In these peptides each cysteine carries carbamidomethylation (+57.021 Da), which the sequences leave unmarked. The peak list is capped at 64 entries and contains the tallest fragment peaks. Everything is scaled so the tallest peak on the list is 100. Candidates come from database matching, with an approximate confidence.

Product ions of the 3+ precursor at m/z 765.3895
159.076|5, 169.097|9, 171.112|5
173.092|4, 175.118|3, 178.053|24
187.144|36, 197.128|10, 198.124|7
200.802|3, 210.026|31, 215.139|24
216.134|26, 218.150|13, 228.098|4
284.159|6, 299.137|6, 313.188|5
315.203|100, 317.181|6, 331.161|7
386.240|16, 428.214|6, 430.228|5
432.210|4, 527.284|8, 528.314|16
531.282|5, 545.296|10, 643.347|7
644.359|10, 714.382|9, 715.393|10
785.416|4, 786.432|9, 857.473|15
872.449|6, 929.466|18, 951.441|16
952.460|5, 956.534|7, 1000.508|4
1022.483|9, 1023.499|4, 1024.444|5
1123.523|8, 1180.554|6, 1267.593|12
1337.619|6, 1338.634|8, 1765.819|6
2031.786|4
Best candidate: no confident match

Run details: Species in the dataset: Leishmania tarentolae and Trypanosoma cruzi cruzi. The peptides come from proteins digested with trypsin. Data were collected on Q Exactive.